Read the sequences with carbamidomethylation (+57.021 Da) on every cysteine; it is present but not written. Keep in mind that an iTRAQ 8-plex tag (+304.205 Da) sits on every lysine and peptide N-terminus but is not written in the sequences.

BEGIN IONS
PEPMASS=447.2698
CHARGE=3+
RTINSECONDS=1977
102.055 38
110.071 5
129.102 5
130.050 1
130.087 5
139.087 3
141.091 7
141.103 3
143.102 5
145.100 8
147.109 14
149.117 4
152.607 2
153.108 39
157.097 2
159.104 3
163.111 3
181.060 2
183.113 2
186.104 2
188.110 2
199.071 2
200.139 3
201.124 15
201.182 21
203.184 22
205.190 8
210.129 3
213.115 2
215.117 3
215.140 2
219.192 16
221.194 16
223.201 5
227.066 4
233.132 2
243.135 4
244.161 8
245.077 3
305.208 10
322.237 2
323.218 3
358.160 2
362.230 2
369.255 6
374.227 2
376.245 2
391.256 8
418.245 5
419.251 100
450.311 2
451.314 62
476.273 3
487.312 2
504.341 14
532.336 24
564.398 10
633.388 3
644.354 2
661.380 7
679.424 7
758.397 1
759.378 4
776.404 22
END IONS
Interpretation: GGLEVEK - moderate, 80% / GGELLDK - very weak, 10%
The evidence is split between these peptides.
Measured neutral mass: 1338.788 Da
Assignments under the best match: 102.055 is immonium E, 305.208 is whole tag, 358.160 is int. EVE, 362.230 is b1, 391.256 is a2, 419.251 is b2, 451.314 is y1, 504.341 is a3, 532.336 is b3, 661.380 is b4, 679.424 is y3

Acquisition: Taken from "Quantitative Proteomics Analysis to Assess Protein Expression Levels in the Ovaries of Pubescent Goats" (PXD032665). Species of origin: Capra hircus. The protease used was trypsin. The spectra were recorded on Q Exactive HF.